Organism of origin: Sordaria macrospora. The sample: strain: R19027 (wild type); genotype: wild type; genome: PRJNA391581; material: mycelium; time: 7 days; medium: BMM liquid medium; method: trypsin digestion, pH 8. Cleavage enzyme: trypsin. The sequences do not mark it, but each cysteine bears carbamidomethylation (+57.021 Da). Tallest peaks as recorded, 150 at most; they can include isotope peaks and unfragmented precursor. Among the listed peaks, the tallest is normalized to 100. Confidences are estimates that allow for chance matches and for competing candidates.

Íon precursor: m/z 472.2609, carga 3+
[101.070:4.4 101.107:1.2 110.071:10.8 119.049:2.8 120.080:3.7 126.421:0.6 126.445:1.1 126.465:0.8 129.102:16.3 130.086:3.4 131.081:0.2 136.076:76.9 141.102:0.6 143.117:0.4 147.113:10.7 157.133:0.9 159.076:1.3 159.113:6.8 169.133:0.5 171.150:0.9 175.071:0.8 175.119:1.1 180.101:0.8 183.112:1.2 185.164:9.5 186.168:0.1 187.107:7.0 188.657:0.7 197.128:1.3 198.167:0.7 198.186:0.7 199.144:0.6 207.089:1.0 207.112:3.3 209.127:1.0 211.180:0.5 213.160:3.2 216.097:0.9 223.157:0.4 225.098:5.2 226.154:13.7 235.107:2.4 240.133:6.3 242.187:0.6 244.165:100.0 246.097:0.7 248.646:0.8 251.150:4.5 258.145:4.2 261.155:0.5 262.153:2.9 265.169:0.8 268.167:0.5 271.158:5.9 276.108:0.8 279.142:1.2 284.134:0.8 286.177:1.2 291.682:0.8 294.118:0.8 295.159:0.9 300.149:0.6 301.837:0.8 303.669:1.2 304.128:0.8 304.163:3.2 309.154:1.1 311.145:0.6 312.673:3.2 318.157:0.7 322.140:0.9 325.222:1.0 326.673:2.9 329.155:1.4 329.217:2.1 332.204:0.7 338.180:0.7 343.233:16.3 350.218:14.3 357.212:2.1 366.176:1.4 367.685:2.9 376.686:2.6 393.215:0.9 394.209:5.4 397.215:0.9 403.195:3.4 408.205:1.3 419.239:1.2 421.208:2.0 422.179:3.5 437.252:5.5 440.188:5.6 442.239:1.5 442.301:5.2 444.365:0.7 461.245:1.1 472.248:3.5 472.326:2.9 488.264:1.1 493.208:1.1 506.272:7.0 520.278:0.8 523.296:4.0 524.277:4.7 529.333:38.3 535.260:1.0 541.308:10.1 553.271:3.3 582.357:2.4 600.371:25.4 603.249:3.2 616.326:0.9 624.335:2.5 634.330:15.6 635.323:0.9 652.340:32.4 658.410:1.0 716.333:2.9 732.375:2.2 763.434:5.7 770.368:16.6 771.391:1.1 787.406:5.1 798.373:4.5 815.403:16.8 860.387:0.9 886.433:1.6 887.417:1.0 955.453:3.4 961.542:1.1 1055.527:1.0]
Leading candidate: VIHSSQYASVVPK
Confidence: confident
Modified residues: none
Molecular formula: C64H103N17O19
Monoisotopic mass: 1413.7616 Da
Explained intensity: 80%
Bonds covered: 11 of 12
Protein: L-ornithine N(5)-monooxygenase (SMACR_07744, A0A8S8ZJ17)
Protein positions: 236-248
Taxon: Sordaria macrospora
Neutral mass: 1413.761 Da
Order not fixed by the main ion series: V1-I2
Interpreted peaks: 147.113 y1 +K | 244.165 y2 +P | 343.233 y3 +V | 442.301 y4 +V | 529.333 y5 +S | 265.169 y5 2+ | 600.371 y6 +A | 763.434 y7 +Y | 213.160 b2 +VI | 350.218 b3 +H | 437.252 b4 +S | 524.277 b5 +S | 652.340 b6 +Q | 326.673 b6 2+ | 815.403 b7 +Y | 408.205 b7 2+ | 886.433 b8 +A | 129.102 y1-H2O | 130.086 y1-NH3 | 226.154 y2-H2O | 325.222 y3-H2O | 582.357 y6-H2O | 291.682 y6-H2O 2+ | 332.204 b3-H2O | 419.239 b4-H2O | 506.272 b5-H2O | 634.330 b6-H2O | 318.157 b6-NH3 2+ | 798.373 b7-NH3 | 955.453 b9-H2O | 185.164 a2 | 787.406 a7 | 131.081 int(AS-CO) | 159.076 int(AS) | 159.113 int(SV-CO) | 169.133 int(VP-CO) | 171.150 int(VV-CO) | 175.071 int(SS) | 187.107 int(SV) | 197.128 int(VP) | 199.144 int(VV) | 207.089 int(HS-H2O) | 207.112 int(YA-CO) | 216.097 int(SQ) | 223.157 int(IH-CO) | 225.098 int(HS) | 235.107 int(YA) | 240.133 int(ASV-H2O) | 251.150 int(IH) | 258.145 int(ASV) | 268.167 int(SVV-H2O) | 286.177 int(SVV) | 304.128 int(YAS-H2O) | 322.140 int(YAS) | 338.180 int(IHS) | 357.212 int(ASVV) | 421.208 int(YASV) | 440.188 int(HSSQ) | 101.070 immonium Q | 101.107 immonium K | 110.071 immonium H | 136.076 immonium Y | 186.168 a2 M+1